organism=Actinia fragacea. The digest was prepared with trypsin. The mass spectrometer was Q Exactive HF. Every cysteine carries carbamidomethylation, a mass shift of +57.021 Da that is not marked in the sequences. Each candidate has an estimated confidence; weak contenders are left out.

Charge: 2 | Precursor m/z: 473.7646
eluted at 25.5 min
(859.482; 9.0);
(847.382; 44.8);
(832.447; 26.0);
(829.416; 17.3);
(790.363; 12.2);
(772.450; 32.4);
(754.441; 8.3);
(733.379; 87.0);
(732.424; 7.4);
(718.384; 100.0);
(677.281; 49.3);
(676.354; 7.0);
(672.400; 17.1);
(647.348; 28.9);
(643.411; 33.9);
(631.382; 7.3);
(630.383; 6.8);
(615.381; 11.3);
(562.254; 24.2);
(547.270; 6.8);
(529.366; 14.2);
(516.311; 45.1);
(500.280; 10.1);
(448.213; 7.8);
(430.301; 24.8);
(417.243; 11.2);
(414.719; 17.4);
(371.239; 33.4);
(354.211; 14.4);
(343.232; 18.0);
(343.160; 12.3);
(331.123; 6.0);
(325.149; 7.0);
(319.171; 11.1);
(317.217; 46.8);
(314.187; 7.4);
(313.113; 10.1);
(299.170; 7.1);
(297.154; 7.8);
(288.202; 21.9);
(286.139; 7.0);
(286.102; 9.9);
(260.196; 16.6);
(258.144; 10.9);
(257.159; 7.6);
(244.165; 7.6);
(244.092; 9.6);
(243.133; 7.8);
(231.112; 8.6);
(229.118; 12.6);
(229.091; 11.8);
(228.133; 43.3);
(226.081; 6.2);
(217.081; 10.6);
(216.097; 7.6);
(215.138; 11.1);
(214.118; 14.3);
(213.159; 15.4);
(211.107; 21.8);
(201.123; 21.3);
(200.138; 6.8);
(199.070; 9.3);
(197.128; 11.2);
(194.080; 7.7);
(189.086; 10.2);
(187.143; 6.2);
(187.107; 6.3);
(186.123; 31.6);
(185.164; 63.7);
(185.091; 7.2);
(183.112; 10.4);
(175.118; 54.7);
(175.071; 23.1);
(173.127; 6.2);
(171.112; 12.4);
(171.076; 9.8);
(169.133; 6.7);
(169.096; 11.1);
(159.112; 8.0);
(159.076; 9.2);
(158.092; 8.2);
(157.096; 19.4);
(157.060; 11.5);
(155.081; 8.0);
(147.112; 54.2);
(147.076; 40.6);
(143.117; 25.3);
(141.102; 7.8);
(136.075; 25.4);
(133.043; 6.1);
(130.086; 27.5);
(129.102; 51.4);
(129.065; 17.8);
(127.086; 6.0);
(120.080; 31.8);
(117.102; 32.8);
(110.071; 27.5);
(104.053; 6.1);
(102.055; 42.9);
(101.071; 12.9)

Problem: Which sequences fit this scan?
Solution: SSENVIGLK (prob. 0.99)

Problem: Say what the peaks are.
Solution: 147.11 (y1), 260.20 (y2), 317.22 (y3), 430.30 (y4), 529.37 (y5), 643.41 (y6), 772.45 (y7), 859.48 (y8), 175.07 (b2), 129.10 (y1-18), 130.09 (y1-17), 754.44 (y7-18), 157.06 (b2-18), 286.10 (b3-18), 147.08 (a2), 102.06 (imm. E)

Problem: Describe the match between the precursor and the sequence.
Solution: The mass error is +1.6 ppm, as the calculated m/z is 473.7638.